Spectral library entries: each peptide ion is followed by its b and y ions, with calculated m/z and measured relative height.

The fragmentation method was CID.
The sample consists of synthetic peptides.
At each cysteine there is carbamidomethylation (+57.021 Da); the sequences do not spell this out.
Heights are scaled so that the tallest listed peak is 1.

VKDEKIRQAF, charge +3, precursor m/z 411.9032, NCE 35
* 503.769 ... 1.000 = y8++
* 446.256 ... 0.680 = y7++
* 567.817 ... 0.400 = y9++
* 534.812 ... 0.390 = b9++
* 343.198 ... 0.290 = b3
* 166.086 ... 0.280 = y1
* 228.171 ... 0.100 = b2
* 357.213 ... 0.080 = b6++
* 381.735 ... 0.080 = y6++
* 521.283 ... 0.080 = y4
* 499.293 ... 0.070 = b8++
* 634.367 ... 0.060 = y5
* 237.123 ... 0.050 = y2
* 600.335 ... 0.030 = b5
* 300.671 ... 0.020 = b5++
* 317.687 ... 0.020 = y5++
* 435.264 ... 0.020 = b7++
* 472.240 ... 0.020 = b4
* 365.182 ... 0.010 = y3

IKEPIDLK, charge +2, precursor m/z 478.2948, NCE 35
* 714.403 ... 1.000 = y6
* 696.393 ... 0.960 = b6
* 260.197 ... 0.660 = y2
* 585.361 ... 0.570 = y5
* 242.186 ... 0.330 = b2
* 371.229 ... 0.320 = b3
* 421.753 ... 0.270 = y7++
* 468.282 ... 0.050 = b4
* 809.477 ... 0.050 = b7
* 842.498 ... 0.050 = y7
* 147.113 ... 0.040 = y1
* 375.224 ... 0.030 = y3
* 581.366 ... 0.020 = b5

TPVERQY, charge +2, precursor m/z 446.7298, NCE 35
* 396.206 ... 1.000 = y6++
* 694.352 ... 0.410 = y5
* 595.283 ... 0.310 = y4
* 347.680 ... 0.180 = y5++
* 356.193 ... 0.130 = b6++
* 466.241 ... 0.110 = y3
* 199.108 ... 0.100 = b2
* 298.176 ... 0.090 = b3
* 182.081 ... 0.060 = y1
* 427.219 ... 0.060 = b4
* 711.378 ... 0.060 = b6
* 791.405 ... 0.060 = y6
* 583.320 ... 0.030 = b5
* 292.164 ... 0.020 = b5++
* 310.140 ... 0.020 = y2